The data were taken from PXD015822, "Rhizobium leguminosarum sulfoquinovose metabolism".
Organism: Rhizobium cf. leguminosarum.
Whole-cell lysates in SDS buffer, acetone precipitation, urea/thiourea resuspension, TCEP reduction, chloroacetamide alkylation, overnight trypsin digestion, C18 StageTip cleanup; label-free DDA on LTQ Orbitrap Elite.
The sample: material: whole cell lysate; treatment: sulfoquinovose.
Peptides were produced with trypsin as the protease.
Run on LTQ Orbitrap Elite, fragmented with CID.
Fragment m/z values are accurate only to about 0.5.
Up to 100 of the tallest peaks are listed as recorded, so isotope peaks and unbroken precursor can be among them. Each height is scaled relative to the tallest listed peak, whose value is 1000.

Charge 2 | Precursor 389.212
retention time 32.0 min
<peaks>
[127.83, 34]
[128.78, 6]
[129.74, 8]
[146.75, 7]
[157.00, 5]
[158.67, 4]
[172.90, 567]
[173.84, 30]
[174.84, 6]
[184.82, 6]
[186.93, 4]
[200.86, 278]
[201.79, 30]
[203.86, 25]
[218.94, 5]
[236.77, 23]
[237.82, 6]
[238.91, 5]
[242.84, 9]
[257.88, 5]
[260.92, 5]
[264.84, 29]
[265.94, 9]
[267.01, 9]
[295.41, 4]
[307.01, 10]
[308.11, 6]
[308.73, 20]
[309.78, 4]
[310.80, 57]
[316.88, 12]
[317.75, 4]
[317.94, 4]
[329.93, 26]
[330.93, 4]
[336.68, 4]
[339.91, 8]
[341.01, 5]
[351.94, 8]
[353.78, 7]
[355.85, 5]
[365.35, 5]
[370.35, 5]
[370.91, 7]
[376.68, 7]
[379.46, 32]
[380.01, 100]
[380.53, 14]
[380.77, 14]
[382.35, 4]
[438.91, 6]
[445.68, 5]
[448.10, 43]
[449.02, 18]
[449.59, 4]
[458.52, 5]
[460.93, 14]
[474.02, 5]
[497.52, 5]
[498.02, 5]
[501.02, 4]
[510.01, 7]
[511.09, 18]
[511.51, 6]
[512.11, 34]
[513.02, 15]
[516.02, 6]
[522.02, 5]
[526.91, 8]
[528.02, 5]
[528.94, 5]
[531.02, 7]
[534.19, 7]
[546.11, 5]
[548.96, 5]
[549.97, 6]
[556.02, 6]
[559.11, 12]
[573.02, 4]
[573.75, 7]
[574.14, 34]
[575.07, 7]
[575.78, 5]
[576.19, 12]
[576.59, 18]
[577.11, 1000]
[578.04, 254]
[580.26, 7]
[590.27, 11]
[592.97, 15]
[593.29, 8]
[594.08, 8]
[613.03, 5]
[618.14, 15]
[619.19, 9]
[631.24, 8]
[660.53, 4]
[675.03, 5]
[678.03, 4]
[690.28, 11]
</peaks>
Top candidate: SIEMLGK
Est. probability: 0.99
Share of listed intensity explained: 73%
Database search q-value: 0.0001
Precursor neutral mass: 776.409 Da
Stretches of unproven order: S1-I2, M4-L5, G6-K7
Fragment assignments:
203.86 → y2+
448.10 → y4+
577.11 → y5+
200.86 → b2+
329.93 → b3+
574.14 → b5+
172.90 → a2+
380.01 → p-H2O++
449.02 → y4+ iso1
575.07 → b5+ iso1
578.04 → y5+ iso1